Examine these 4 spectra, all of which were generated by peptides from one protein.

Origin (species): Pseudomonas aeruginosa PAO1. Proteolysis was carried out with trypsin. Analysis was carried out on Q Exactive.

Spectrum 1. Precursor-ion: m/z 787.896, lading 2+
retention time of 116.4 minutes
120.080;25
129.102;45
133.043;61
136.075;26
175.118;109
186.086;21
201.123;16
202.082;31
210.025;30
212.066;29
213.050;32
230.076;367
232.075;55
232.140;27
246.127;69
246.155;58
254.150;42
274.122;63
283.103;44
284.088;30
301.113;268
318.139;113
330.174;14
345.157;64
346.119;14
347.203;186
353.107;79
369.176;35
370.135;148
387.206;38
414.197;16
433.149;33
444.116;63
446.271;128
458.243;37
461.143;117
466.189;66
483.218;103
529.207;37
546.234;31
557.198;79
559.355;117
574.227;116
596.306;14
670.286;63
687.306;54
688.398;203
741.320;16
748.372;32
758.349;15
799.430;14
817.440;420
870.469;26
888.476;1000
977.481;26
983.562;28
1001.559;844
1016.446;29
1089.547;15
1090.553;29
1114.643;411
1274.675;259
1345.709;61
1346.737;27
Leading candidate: DNAC(cam)LLAEEIVTAR
Conf.: 99%
Ions assigned: y1 at 175.12 | y2 at 246.16 | y3 at 347.20 | y4 at 446.27 | y5 at 559.36 | y6 at 688.40 | y7 at 817.44 | y8 at 888.48 | y9 at 1001.56 | y10 at 1114.64 | y11 at 1274.68 | y12 at 1345.71 | b2 at 230.08 | b3 at 301.11 | b4 at 461.14 | b5 at 574.23 | b6 at 687.31 | b7 at 758.35 | y3-NH3 at 330.17 | y7-H2O at 799.43 | y8-H2O at 870.47 | b2-H2O at 212.07 | b2-NH3 at 213.05 | b3-H2O at 283.10 | b3-NH3 at 284.09 | b4-NH3 at 444.12 | b5-NH3 at 557.20 | b6-NH3 at 670.29 | b7-NH3 at 741.32 | a2 at 202.08 | a4 at 433.15 | a5 at 546.23 | int NA at 186.09 | int VT at 201.12 | int AC(cam) at 232.08 | int C(cam)L-CO at 246.13 | int C(cam)L at 274.12 | int AC(cam)L at 345.16 | int NAC(cam) at 346.12 | int C(cam)LL at 387.21 | int AC(cam)LL at 458.24 | imm. C(cam) at 133.04

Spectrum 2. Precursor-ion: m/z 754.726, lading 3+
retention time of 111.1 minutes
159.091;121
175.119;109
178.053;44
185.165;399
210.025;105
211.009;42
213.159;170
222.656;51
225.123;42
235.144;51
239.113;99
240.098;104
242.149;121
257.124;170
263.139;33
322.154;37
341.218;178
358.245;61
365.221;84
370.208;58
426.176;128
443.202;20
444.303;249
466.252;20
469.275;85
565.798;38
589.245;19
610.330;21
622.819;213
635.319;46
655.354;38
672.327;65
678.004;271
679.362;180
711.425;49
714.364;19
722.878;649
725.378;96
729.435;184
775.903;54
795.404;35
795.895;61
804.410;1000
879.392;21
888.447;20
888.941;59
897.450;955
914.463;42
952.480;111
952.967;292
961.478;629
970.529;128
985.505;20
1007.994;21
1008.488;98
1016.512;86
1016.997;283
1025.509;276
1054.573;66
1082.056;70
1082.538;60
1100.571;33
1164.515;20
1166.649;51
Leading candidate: VLQQWYSINQASDVADLRR
Conf.: 99%
Ions assigned: y1 at 175.12 | y3 at 444.30 | y3++ at 222.66 | y6 at 729.44 | y6++ at 365.22 | y8++ at 466.25 | y10++ at 565.80 | y11++ at 622.82 | y12++ at 679.36 | y13++ at 722.88 | y14++ at 804.41 | y15++ at 897.45 | y16++ at 961.48 | y17++ at 1025.51 | y18++ at 1082.06 | b2 at 213.16 | b3 at 341.22 | b4 at 469.28 | b5 at 655.35 | y6-H2O at 711.43 | y8-NH3 at 914.46 | y9-NH3 at 985.51 | y13-NH3++ at 714.36 | y14-H2O++ at 795.40 | y14-NH3++ at 795.90 | y15-H2O++ at 888.45 | y15-NH3++ at 888.94 | y16-H2O++ at 952.48 | y16-NH3++ at 952.97 | y17-H2O++ at 1016.51 | y17-NH3++ at 1017.00 | a2 at 185.17 | int LQ at 242.15 | int QQ at 257.12 | int LQQ at 370.21 | int QQW at 443.20 | imm. W at 159.09

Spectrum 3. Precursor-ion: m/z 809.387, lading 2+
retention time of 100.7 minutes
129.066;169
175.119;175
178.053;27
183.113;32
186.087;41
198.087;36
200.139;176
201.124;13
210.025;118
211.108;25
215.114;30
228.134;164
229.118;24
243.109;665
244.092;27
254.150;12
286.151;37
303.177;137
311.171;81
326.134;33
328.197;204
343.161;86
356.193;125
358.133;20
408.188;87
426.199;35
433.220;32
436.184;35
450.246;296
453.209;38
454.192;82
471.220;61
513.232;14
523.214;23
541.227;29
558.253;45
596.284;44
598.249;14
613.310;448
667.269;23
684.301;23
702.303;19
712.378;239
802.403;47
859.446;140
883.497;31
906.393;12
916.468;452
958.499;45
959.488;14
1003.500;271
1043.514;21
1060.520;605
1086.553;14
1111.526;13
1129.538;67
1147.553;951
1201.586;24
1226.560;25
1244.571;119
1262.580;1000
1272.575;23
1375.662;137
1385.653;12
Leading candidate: GANLDSGSGFVYFQR
Conf.: 99%
Ions assigned: y1 at 175.12 | y2 at 303.18 | y3 at 450.25 | y4 at 613.31 | y5 at 712.38 | y6 at 859.45 | y7 at 916.47 | y8 at 1003.50 | y9 at 1060.52 | y10 at 1147.55 | y11 at 1262.58 | y12 at 1375.66 | b2 at 129.07 | b3 at 243.11 | b4 at 356.19 | b5 at 471.22 | b6 at 558.25 | b8 at 702.30 | b10 at 906.39 | y2-NH3 at 286.15 | y3-NH3 at 433.22 | y4-NH3 at 596.28 | y10-H2O at 1129.54 | y11-H2O at 1244.57 | b5-H2O at 453.21 | b5-NH3 at 454.19 | b6-NH3 at 541.23 | b7-NH3 at 598.25 | b8-H2O at 684.30 | a3 at 215.11 | a4 at 328.20 | int AN at 186.09 | int NL-CO at 200.14 | int LD-CO at 201.12 | int NL at 228.13 | int LD at 229.12 | int NLD at 343.16

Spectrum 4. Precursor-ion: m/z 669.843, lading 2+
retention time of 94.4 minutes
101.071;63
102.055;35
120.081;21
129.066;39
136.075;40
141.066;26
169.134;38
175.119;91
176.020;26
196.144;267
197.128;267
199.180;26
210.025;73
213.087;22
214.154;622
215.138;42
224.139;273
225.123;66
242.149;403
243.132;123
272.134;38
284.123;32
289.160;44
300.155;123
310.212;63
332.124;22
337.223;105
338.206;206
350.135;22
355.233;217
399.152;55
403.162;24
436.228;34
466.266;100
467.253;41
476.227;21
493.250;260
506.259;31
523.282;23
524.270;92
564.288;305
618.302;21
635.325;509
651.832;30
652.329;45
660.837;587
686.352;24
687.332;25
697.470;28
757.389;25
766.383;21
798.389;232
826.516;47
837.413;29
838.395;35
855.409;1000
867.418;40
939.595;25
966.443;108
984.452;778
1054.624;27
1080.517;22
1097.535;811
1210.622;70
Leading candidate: QLLEGYAAGFNR
Conf.: 99%
Ions assigned: y1 at 175.12 | y2 at 289.16 | y3 at 436.23 | y4 at 493.25 | y5 at 564.29 | y6 at 635.33 | y7 at 798.39 | y8 at 855.41 | y9 at 984.45 | y10 at 1097.54 | y11 at 1210.62 | b2 at 242.15 | b3 at 355.23 | y2-NH3 at 272.13 | y4-NH3 at 476.23 | y6-NH3 at 618.30 | y9-H2O at 966.44 | y10-NH3 at 1080.52 | b2-H2O at 224.14 | b2-NH3 at 225.12 | b3-H2O at 337.22 | b3-NH3 at 338.21 | b4-H2O at 466.27 | b4-NH3 at 467.25 | b5-H2O at 523.28 | b5-NH3 at 524.27 | b6-H2O at 686.35 | b6-NH3 at 687.33 | b7-H2O at 757.39 | a1 at 101.07 | a2 at 214.15 | parent-H2O++ at 660.84 | int AG at 129.07 | int LE-CO at 215.14 | int LE at 243.13 | int LEG at 300.16 | int EGY-H2O at 332.12 | int EGY at 350.14 | imm. E at 102.06 | imm. F at 120.08 | imm. Y at 136.08

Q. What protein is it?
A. Acyl-homoserine lactone acylase PvdQ (pvdQ, Q9I194).

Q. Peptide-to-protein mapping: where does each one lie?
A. DNACLLAEEIVTAR (64-77), QLLEGYAAGFNR (125-136), VLQQWYSINQASDVADLRR (374-392), GANLDSGSGFVYFQR (577-591).

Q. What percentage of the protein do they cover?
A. 60 of 762 residues covered (8%).